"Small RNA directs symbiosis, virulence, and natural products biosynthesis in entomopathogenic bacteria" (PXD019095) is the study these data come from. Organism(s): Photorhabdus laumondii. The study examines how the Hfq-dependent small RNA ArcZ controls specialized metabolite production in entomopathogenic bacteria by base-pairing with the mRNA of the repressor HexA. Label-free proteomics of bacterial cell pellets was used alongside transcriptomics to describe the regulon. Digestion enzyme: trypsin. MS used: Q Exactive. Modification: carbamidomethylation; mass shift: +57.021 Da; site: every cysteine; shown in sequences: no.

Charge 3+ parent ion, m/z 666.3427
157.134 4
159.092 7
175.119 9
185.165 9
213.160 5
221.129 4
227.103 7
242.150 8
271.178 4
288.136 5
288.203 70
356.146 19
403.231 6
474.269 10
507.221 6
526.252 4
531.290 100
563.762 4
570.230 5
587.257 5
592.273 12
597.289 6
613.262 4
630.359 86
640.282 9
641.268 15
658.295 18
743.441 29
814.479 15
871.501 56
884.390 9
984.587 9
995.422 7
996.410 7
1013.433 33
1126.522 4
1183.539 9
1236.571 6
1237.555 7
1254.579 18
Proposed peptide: WTGAGNAPEEIGAIVGADLR
Estimated probability: 99%
Mods: none
Calculated mass: 1996.0014 Da
Bonds covered: 14 of 19
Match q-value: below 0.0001
Source protein: Tol-Pal system protein TolB (tolB, Q7N6T6)
Protein's organism: Photorhabdus laumondii
Measured neutral mass: 1996.006 Da
Stretches of unproven order: W1-T2, G3-N6, P8-E9
Matched peaks: imm W at 159.092, y1 at 175.119, int(IV-CO) at 185.165, int(IV) at 213.160, int(PE) at 227.103, int(IGA) at 242.150, y2-NH3 at 271.178, b2 at 288.136, y2 at 288.203, int(PEE) at 356.146, y3 at 403.231, y4 at 474.269, int(PEEIG) at 526.252, y5 at 531.290, b6-NH3 at 570.230, b6 at 587.257, int(PEEIGA) at 597.289, y6 at 630.359, b7-H2O at 640.282, b7-NH3 at 641.268, b7 at 658.295, y7 at 743.441, y8 at 814.479, y9 at 871.501, b9 at 884.390, y10 at 984.587, b10-H2O at 995.422, b10-NH3 at 996.410, b10 at 1013.433, b11 at 1126.522, b12 at 1183.539, b13-H2O at 1236.571, b13-NH3 at 1237.555, b13 at 1254.579